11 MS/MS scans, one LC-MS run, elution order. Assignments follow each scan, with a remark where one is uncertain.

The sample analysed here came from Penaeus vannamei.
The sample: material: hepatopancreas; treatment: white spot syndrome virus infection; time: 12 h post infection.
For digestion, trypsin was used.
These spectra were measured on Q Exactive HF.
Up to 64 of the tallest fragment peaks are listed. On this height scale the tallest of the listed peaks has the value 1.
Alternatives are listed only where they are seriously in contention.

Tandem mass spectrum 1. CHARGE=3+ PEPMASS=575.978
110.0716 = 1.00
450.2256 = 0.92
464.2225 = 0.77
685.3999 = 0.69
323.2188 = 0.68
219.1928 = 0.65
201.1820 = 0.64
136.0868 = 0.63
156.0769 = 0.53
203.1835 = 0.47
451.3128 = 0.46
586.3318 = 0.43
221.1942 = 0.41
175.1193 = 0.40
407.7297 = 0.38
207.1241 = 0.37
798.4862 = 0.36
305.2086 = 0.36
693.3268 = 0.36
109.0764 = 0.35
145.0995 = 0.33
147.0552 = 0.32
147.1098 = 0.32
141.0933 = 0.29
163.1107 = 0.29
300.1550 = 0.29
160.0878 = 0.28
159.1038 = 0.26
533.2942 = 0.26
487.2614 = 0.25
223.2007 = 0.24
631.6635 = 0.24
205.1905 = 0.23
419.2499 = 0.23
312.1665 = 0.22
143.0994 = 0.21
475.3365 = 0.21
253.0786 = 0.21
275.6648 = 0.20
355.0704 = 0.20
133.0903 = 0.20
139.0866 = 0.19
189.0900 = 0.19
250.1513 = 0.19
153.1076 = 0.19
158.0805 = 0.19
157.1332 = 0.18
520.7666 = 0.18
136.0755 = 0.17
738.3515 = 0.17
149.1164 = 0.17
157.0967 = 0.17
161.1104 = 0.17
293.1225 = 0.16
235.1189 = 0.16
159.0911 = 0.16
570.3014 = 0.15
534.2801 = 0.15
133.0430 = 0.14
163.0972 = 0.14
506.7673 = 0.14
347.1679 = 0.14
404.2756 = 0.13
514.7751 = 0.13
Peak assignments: 175.1193 [y1 +R] | 487.2614 [y5] | 586.3318 [y6 +V] | 685.3999 [y7 +V] | 798.4862 [y8 +I] | 419.2499 [b1 +(+304.21)-N] | 533.2942 [b2 +N] | 693.3268 [b3 +C(+57.02)] | 464.2225 [b5(2+) +PH] | 520.7666 [b6(2+) +I] | 570.3014 [b7(2+) +V] | 312.1665 [y3-NH3] | 110.0716 [imm(H)] | 133.0430 [imm(C(cam))]
ID: (+304.21)-NNC(+57.02)PHIVVGTPGR as its M+1 isotope
Confidence in the match: almost certain
Elemental formula: C66[13C]7H121N24[15N]O21S
Backbone bonds with an ion: 8 of 12
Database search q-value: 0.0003
Precursor neutral mass: 1724.912 Da (M+1 peak)

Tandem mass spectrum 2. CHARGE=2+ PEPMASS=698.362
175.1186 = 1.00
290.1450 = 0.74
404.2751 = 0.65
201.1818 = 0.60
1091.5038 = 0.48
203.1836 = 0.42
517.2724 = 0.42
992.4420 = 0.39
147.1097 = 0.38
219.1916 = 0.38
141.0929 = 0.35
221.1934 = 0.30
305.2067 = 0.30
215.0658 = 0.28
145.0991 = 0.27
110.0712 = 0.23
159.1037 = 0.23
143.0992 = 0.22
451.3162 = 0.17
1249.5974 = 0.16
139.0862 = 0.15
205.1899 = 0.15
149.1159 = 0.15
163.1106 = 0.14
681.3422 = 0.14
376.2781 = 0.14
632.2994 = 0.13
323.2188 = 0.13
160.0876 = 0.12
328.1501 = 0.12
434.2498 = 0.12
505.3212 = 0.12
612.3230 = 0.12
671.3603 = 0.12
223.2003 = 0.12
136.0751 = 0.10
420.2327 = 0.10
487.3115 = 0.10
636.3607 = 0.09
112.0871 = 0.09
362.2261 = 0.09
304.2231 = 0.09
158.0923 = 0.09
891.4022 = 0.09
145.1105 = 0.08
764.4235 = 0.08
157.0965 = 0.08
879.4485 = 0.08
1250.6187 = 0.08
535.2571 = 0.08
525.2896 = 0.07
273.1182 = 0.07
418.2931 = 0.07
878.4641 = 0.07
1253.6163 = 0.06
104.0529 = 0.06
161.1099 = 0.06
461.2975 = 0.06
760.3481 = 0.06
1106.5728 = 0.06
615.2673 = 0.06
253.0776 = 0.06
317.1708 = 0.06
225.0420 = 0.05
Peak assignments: 175.1186 [y1 +R] | 290.1450 [y2 +D] | 632.2994 [y5 +NLN(+0.98)] | 760.3481 [y6 +Q] | 891.4022 [y7 +M] | 992.4420 [y8 +T] | 404.2751 [b1 +(+304.21)-V] | 505.3212 [b2 +T] | 636.3607 [b3 +M] | 764.4235 [b4 +Q] | 878.4641 [b5 +N] | 1106.5728 [b7 +LN(+0.98)] | 158.0923 [y1-NH3] | 273.1182 [y2-NH3] | 615.2673 [y5-NH3] | 487.3115 [b2-H2O] | 376.2781 [a1] | 104.0529 [imm(M)] | 112.0871 [imm(R-NH3)]
ID: (+304.21)-VTMQNLN(+0.98)DR
Confidence in the match: more likely than not
Alternatives: (+304.21)-VTMQN(+0.98)LNDR [less likely]
The doubt is over which residue is modified.
Precursor neutral mass: 1394.709 Da

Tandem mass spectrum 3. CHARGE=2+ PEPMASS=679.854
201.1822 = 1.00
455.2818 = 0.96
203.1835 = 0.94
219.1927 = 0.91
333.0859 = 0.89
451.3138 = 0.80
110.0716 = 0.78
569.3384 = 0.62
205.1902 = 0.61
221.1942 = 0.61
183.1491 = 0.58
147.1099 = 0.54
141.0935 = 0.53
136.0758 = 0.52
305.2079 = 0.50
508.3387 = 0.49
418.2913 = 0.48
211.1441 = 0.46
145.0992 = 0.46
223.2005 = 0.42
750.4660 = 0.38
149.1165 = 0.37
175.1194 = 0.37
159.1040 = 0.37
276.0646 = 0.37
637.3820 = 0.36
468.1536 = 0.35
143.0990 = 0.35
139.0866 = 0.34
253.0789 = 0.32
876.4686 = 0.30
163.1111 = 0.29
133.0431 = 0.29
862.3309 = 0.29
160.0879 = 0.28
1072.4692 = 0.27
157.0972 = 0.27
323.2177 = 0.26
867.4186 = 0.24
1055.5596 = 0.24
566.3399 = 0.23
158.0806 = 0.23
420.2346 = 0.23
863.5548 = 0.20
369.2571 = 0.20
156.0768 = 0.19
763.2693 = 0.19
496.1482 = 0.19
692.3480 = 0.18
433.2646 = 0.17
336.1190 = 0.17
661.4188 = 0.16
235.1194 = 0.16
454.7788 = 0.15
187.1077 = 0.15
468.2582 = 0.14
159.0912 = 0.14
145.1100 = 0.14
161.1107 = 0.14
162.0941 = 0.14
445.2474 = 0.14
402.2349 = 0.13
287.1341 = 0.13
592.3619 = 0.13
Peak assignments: 451.3138 [y1 +K(+304.21)] | 508.3387 [y2 +G] | 637.3820 [y3 +E] | 750.4660 [y4 +L] | 863.5548 [y5 +L] | 276.0646 [b2 +C(+57.02)D] | 333.0859 [b3 +G] | 496.1482 [b4 +Y] | 133.0431 [a1] | 468.1536 [a4] | 136.0758 [imm(Y)]
ID: C(+57.02)DGYLLEGK(+304.21)
Confidence in the match: almost certain
Elemental formula: C52[13C]7H95N14[15N]O19S
Backbone bonds with an ion: 7 of 8
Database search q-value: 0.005
Precursor neutral mass: 1357.693 Da

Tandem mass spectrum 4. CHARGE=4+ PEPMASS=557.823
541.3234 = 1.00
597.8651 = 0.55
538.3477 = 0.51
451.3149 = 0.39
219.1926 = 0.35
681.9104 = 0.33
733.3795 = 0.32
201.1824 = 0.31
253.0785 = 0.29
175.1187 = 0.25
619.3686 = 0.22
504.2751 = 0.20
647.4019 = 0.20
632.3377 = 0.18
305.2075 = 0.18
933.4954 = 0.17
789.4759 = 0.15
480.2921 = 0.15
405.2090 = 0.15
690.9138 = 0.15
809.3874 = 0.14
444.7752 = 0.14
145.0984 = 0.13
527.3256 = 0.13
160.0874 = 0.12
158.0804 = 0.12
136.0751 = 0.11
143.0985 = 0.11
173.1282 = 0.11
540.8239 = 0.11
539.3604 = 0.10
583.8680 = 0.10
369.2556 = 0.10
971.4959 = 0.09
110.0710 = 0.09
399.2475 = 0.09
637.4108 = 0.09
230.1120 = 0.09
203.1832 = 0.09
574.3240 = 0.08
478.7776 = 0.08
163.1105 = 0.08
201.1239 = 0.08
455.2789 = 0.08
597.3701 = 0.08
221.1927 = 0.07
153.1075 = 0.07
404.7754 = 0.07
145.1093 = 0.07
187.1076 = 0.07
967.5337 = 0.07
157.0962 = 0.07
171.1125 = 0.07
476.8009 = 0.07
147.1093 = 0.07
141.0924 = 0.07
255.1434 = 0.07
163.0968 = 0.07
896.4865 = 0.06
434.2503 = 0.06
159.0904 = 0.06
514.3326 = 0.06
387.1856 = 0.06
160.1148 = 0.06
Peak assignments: 175.1187 [y1 +R] | 405.2090 [y3 +TE] | 504.2751 [y4 +V] | 632.3377 [y5 +Q] | 733.3795 [y6 +T] | 933.4954 [y8 +SI] | 369.2556 [b1(2+) +(+304.21)-K(+304.21)] | 404.7754 [b2(2+) +A] | 476.8009 [b4(2+) +SG] | 541.3234 [b5(2+) +E] | 597.8651 [b6(2+) +I] | 647.4019 [b7(2+) +V] | 690.9138 [b8(2+) +S] | 681.9104 [b8-H2O(2+)] | 789.4759 [b10-NH3(2+)] | 387.1856 [int. SGEI]
ID: (+304.21)-K(+304.21)ASGEIVSITQVTER as its M+2 isotope
Confidence in the match: highly likely
Elemental formula: C82[13C]14H168N26[15N]2O31
Backbone bonds with an ion: 12 of 14
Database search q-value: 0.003
Precursor neutral mass: 2227.263 Da (M+2 peak)

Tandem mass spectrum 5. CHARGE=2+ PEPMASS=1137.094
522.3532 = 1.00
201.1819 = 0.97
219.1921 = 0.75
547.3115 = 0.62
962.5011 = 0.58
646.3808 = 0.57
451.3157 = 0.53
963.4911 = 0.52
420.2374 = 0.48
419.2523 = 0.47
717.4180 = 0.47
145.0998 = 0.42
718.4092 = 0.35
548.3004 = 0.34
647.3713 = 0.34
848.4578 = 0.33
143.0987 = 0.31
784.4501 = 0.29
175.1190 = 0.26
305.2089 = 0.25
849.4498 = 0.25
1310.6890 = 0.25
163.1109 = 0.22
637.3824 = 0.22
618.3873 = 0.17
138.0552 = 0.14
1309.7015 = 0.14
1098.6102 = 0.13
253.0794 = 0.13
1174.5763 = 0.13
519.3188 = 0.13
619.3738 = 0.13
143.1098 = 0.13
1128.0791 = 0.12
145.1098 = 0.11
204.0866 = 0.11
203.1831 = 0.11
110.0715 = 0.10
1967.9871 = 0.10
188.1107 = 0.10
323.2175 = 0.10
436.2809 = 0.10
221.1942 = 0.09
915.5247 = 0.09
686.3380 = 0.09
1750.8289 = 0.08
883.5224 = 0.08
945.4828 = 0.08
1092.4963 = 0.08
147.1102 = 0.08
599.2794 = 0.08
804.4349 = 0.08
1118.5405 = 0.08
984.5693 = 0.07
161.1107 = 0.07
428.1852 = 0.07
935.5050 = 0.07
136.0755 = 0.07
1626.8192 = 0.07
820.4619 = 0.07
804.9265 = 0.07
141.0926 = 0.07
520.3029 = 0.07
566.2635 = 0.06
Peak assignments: 451.3157 [y1 +K(+304.21)] | 522.3532 [y2 +A] | 637.3824 [y3 +D] | 784.4501 [y4 +F] | 883.5224 [y5 +V] | 984.5693 [y6 +T] | 1098.6102 [y7 +N] | 1310.6890 [y9 +PN(+0.98)] | 1626.8192 [y12 +AMN] | 419.2523 [b1 +(+304.21)-N] | 547.3115 [b2 +Q] | 646.3808 [b3 +V] | 717.4180 [b4 +A] | 848.4578 [b5 +M] | 962.5011 [b6 +N] | 1174.5763 [b8 +PN(+0.98)] | 1750.8289 [b13] | 619.3738 [y3-H2O] | 945.4828 [b6-NH3] | 519.3188 [a2] | 618.3873 [a3] | 820.4619 [a5] | 1128.0791 [precursor-NH3(2+)]
ID: (+304.21)-NQVAMNPN(+0.98)NTVFDAK(+304.21) as its M+1 isotope
Confidence in the match: highly likely
Elemental formula: C84[13C]14H158N26[15N]2O31S
Backbone bonds with an ion: 13 of 14
Precursor neutral mass: 2272.173 Da (M+1 peak)

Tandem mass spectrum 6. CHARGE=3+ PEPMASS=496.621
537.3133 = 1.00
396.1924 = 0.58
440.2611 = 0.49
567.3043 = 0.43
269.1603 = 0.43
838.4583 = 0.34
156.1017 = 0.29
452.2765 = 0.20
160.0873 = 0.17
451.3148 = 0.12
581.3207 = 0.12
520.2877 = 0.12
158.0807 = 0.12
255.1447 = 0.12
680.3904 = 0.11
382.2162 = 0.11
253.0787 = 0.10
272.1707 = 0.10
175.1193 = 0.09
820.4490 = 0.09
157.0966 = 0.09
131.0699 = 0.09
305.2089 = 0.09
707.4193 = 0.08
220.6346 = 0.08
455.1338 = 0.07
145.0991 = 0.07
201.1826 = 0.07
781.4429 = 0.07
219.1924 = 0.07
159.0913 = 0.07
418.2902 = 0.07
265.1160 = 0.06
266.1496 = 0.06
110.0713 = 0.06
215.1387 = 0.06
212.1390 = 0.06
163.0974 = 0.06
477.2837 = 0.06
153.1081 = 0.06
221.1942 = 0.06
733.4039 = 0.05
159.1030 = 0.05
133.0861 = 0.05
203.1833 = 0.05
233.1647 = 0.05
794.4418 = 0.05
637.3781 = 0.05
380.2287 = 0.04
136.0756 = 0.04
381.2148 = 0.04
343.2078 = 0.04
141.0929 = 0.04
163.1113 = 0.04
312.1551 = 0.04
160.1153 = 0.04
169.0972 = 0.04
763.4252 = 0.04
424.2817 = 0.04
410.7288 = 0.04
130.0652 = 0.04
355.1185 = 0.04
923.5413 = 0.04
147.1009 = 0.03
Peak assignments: 175.1193 [y1 +R] | 272.1707 [y2 +P] | 343.2078 [y3 +A] | 440.2611 [y4 +P] | 220.6346 [y4(2+)] | 537.3133 [y5 +P] | 269.1603 [y5(2+)] | 707.4193 [y7 +GI] | 452.2765 [b1 +(+304.21)-F] | 567.3043 [b2 +D] | 680.3904 [b3 +L] | 781.4429 [b4 +T] | 838.4583 [b5 +G] | 255.1447 [y2-NH3] | 520.2877 [y5-NH3] | 763.4252 [b4-H2O] | 820.4490 [b5-H2O] | 424.2817 [a1] | 169.0972 [int. PA] | 215.1387 [int. LT] | 266.1496 [int. PPA]
ID: (+304.21)-FDLTGIPPAPR
Confidence in the match: more likely than not
Precursor neutral mass: 1486.841 Da

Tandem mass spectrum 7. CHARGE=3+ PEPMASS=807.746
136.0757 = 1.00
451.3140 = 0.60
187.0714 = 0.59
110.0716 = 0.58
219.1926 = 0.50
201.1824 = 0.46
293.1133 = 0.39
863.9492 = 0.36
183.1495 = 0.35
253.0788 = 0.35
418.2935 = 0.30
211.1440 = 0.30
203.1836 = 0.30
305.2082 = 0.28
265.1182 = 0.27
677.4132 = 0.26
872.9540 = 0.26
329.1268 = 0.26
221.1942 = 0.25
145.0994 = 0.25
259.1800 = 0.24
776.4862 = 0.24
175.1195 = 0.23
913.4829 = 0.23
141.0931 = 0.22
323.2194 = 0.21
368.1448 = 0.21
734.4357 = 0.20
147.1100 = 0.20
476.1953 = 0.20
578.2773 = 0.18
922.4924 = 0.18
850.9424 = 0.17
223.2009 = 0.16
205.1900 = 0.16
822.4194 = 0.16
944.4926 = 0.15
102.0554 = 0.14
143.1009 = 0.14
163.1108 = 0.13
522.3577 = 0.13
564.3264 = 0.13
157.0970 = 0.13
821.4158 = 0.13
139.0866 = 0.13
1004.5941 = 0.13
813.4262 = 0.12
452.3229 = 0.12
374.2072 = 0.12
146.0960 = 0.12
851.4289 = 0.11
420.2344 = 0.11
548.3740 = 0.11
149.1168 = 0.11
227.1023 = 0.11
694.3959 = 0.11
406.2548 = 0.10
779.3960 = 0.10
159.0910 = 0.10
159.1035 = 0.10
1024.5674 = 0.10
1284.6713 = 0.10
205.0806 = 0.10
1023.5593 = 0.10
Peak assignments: 205.0806 [y2 +EG] | 368.1448 [y3 +Y] | 578.2773 [y5 +PI] | 406.2548 [b1 +(+304.21)-T] | 564.3264 [b3 +TG] | 677.4132 [b4 +I] | 776.4862 [b5 +V] | 1004.5941 [b7 +LD] | 822.4194 [b14(2+)] | 872.9540 [b15(2+) +T] | 922.4924 [b16(2+) +V] | 187.0714 [y2-H2O] | 813.4262 [b14-H2O(2+)] | 863.9492 [b15-H2O(2+)] | 913.4829 [b16-H2O(2+)] | 374.2072 [int. PIY] | 102.0554 [imm(E)] | 110.0716 [imm(H)] | 136.0757 [imm(Y)]
ID: (+304.21)-TTGIVLDSGDGVSHTVPIYEG
Confidence in the match: almost certain
Elemental formula: C99[13C]7H169N26[15N]O37
Backbone bonds with an ion: 10 of 20
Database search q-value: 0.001
Precursor neutral mass: 2420.216 Da

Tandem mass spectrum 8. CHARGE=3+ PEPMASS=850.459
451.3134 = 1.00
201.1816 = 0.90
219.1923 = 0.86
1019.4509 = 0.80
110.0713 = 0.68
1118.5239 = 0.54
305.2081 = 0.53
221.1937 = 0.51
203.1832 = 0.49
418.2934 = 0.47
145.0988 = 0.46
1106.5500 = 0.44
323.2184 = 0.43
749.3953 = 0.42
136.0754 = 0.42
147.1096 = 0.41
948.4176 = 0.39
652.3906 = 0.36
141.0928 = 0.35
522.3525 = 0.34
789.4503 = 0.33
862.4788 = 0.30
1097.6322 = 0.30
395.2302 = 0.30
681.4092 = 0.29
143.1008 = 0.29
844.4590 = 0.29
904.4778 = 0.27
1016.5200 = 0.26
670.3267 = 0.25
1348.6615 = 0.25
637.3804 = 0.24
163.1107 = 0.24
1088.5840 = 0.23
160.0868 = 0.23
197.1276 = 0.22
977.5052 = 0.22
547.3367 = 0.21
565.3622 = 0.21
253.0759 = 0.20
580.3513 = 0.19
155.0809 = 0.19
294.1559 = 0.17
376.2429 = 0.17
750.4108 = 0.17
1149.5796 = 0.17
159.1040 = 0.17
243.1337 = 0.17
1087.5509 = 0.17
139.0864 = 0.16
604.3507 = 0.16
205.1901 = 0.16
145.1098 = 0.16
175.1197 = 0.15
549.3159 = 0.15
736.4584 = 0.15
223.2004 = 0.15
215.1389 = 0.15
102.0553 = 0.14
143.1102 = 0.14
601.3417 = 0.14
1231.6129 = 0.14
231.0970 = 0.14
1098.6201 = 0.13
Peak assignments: 451.3134 [y1 +K(+304.21)] | 565.3622 [y2 +N] | 652.3906 [y3 +S] | 789.4503 [y4 +H] | 395.2302 [y4(2+)] | 904.4778 [y5 +D] | 1088.5840 [y7 +AL] | 601.3417 [y8(2+) +I] | 418.2934 [b1 +(+304.21)-L] | 547.3367 [b2 +E] | 749.3953 [b4 +SD] | 862.4788 [b5 +I] | 977.5052 [b6 +N(+0.98)] | 1106.5500 [b7 +E] | 1348.6615 [b9 +LE] | 102.0553 [imm(E)] | 110.0713 [imm(H)]
ID: (+304.21)-LESDIN(+0.98)ELEIALDHSNK(+304.21)
Confidence in the match: almost certain
Elemental formula: C96[13C]14H181N27[15N]2O39
Backbone bonds with an ion: 13 of 16
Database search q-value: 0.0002
Precursor neutral mass: 2548.355 Da

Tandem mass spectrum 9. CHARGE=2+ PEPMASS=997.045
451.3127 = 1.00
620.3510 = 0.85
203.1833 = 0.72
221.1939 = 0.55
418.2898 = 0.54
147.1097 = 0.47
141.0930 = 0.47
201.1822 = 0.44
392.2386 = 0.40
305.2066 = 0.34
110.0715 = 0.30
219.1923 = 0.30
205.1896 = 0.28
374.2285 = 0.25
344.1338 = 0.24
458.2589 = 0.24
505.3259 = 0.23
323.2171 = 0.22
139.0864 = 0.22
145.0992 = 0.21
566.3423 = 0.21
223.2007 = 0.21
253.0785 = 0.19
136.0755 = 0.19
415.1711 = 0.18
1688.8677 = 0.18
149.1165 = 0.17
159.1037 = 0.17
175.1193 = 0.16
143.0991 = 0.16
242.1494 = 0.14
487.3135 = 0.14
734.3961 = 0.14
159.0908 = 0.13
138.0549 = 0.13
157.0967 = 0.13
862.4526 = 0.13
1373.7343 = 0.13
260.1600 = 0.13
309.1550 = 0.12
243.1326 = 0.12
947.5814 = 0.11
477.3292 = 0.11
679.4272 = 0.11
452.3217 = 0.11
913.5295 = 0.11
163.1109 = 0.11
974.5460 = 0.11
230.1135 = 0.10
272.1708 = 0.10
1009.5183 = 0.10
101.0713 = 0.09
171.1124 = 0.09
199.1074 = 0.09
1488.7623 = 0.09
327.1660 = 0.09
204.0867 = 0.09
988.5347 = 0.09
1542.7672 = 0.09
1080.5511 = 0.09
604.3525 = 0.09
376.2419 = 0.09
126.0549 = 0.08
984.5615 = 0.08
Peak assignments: 451.3127 [y1 +K(+304.21)] | 566.3423 [y2 +D] | 679.4272 [y3 +I] | 913.5295 [y5 +SF] | 984.5615 [y6 +A] | 1373.7343 [y9 +NQF] | 1488.7623 [y10 +N(+0.98)] | 392.2386 [b1 +(+304.21)-S] | 505.3259 [b2 +L] | 620.3510 [b3 +N(+0.98)] | 734.3961 [b4 +N] | 862.4526 [b5 +Q] | 1009.5183 [b6 +F] | 1080.5511 [b7 +A] | 1542.7672 [b11] | 487.3135 [b2-H2O] | 477.3292 [a2] | 988.5347 [precursor-NH3(2+)] | 101.0713 [imm(Q)]
ID: (+304.21)-SLN(+0.98)NQFASFIDK(+304.21)
Confidence in the match: almost certain
Elemental formula: C76[13C]14H141N21[15N]2O27
Backbone bonds with an ion: 10 of 11
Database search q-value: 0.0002
Precursor neutral mass: 1992.075 Da

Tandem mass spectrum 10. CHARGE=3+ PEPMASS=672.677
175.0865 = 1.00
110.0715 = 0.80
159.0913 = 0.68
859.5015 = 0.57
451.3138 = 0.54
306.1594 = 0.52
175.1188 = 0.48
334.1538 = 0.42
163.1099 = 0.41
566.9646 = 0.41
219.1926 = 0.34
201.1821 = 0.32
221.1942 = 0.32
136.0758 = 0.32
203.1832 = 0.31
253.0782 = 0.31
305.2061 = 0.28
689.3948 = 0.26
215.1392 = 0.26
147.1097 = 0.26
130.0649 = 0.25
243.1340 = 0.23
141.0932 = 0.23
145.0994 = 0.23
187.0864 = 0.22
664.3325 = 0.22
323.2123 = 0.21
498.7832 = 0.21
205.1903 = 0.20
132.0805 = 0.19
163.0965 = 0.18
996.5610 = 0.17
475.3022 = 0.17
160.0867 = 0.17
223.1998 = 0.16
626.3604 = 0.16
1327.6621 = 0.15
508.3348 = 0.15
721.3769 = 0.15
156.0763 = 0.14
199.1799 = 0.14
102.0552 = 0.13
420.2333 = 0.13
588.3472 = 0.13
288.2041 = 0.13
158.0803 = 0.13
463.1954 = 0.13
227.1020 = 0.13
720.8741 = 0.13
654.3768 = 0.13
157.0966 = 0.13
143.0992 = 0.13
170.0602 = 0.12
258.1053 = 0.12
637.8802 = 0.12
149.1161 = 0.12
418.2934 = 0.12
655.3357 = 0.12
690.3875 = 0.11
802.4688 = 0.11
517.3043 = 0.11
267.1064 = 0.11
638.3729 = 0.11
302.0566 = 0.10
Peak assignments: 175.1188 [y1 +R] | 288.2041 [y2 +L] | 517.3043 [y5 +AGT] | 588.3472 [y6 +A] | 689.3948 [y7 +T] | 802.4688 [y8 +L] | 859.5015 [y9 +G] | 996.5610 [y10 +H] | 498.7832 [y10(2+)] | 1327.6621 [y13 +SDE] | 720.8741 [y14(2+) +I] | 334.1538 [b2 +FW] | 463.1954 [b3 +E] | 655.3357 [y13-H2O(2+)] | 306.1594 [a2] | 102.0552 [imm(E)] | 110.0715 [imm(H)] | 159.0913 [imm(W)] | 721.3769 [y14(2+) isotope]
ID: FWEIISDEHGLTAAGTLR
Confidence in the match: almost certain
Elemental formula: C91H138N24O28
Backbone bonds with an ion: 12 of 17
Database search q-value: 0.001
Precursor neutral mass: 2015.009 Da

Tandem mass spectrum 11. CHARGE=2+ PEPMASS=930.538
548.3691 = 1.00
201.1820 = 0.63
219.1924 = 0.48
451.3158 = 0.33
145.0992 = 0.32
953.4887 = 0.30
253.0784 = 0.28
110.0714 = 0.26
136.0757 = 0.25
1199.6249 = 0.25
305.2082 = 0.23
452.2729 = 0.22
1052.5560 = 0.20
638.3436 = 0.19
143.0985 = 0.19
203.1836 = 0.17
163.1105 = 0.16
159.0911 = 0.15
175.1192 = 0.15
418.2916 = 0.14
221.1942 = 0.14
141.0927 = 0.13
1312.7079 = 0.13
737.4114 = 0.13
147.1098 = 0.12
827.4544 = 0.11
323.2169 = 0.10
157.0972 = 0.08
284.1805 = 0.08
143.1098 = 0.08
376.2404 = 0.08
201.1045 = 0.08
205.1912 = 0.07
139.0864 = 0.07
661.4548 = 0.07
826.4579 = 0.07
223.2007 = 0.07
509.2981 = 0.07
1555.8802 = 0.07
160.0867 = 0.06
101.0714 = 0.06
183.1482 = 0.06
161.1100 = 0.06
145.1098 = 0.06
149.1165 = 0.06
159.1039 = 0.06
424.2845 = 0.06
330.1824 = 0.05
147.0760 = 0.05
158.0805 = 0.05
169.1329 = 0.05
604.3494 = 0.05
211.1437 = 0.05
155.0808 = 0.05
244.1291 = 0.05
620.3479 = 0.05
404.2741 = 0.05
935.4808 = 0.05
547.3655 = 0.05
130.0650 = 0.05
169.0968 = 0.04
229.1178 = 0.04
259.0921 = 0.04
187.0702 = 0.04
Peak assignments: 451.3158 [y1 +K(+304.21)] | 548.3691 [y2 +P] | 661.4548 [y3 +I] | 452.2729 [b1 +(+304.21)-F] | 509.2981 [b2 +G] | 638.3436 [b3 +E] | 737.4114 [b4 +V] | 953.4887 [b6 +TD] | 1052.5560 [b7 +V] | 1199.6249 [b8 +F] | 1312.7079 [b9 +I] | 935.4808 [b6-H2O] | 424.2845 [a1]
ID: (+304.21)-FGEVTDVFIPK(+304.21)
Confidence in the match: almost certain
Elemental formula: C74[13C]14H138N18[15N]2O23
Backbone bonds with an ion: 9 of 10
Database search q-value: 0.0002
Precursor neutral mass: 1859.061 Da